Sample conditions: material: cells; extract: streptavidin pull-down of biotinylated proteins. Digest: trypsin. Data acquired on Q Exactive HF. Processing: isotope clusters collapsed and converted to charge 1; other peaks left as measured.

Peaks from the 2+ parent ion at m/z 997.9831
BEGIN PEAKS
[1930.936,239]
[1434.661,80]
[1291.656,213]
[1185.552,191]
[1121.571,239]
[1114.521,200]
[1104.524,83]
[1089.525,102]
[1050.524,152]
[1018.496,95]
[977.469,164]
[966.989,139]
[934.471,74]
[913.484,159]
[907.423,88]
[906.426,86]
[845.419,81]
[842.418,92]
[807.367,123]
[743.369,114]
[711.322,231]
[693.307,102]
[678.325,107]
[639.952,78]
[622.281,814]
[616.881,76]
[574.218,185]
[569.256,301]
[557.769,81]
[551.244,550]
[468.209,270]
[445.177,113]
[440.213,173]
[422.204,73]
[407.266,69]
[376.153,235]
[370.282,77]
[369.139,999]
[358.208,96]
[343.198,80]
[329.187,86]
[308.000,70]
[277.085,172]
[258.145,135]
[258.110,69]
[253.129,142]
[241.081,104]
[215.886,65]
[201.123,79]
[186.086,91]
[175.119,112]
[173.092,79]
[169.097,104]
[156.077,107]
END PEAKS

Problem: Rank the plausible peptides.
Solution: [Gln->pyro-Glu]-QEQVTAAVAHAVEQQM[Oxidation]QK
Conf.: confident
Other candidates: -

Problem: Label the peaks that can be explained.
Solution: 173.092 internal-TA, 201.123 internal-VT, 241.081 b2, 258.110 internal-EQ, 258.145 y2-NH3, 343.198 internal-VTAA, 358.208 y3-CH4SO, 369.139 b3, 422.204 y3, 440.213 a4, 468.209 b4, 551.244 b5-H2O, 557.769 y9++, 569.256 b5, 622.281 b6-H2O, 678.325 y5, 693.307 b7-H2O, 711.322 b7, 743.369 y6-CH4SO, 807.367 y6, 906.426 y7, 907.423 y7 isotope, 977.469 y8, 1018.496 b10, 1050.524 y9-CH4SO, 1089.525 b11, 1114.521 y9, 1121.571 y10-CH4SO, 1185.552 y10

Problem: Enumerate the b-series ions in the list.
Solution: b2, b3, b4, b5, b7, b10 and b11.

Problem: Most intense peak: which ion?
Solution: Peak m/z 369.139 -> b3: the first 3 residues (QEQ), charge 1+.